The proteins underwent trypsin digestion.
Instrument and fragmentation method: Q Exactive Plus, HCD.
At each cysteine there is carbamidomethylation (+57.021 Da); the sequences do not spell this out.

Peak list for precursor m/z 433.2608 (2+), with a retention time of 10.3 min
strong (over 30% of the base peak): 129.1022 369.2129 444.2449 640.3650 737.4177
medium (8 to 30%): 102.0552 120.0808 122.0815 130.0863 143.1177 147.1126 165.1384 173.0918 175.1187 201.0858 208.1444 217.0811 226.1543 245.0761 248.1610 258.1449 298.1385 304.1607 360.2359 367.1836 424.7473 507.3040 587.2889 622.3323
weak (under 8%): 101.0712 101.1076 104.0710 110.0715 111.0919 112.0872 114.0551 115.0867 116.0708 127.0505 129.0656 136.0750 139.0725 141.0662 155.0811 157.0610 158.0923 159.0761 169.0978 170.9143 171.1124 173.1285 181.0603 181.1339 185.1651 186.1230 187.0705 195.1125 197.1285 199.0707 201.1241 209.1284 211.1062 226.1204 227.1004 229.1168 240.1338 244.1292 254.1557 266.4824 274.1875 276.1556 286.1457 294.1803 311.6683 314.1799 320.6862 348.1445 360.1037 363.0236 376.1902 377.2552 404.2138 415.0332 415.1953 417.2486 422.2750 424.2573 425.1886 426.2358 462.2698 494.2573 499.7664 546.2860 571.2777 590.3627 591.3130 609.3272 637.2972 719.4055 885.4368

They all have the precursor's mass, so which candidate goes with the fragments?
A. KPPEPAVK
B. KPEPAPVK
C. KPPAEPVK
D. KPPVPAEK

KPPVPAEK, candidate D. The b and y ions that match come to 7 for A, 7 for B, 7 for C and 11 for D.

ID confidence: high, 98%
Fragment assignments: 101.1076 (a1) | 102.0552 (imm. E) | 129.1022 (y1-H2O) | 130.0863 (y1-NH3) | 147.1126 (y1) | 169.0978 (internal PA) | 173.0918 (internal AE-CO) | 195.1125 (internal PP) | 197.1285 (internal PV) | 201.0858 (internal AE) | 208.1444 (b2-H2O) | 209.1284 (b2-NH3) | 226.1543 (b2) | 258.1449 (y2-H2O) | 276.1556 (y2) | 294.1803 (internal PPV) | 298.1385 (internal PAE) | 320.6862 (y6++) | 369.2129 (y7++) | 422.2750 (b4) | 424.2573 (parent-H2O++) | 424.7473 (parent-NH3++) | 426.2358 (y4-H2O) | 444.2449 (y4) | 462.2698 (internal PPVPA) | 494.2573 (internal PVPAE) | 590.3627 (b6) | 591.3130 (internal PPVPAE) | 640.3650 (y6) | 719.4055 (b7) | 737.4177 (y7)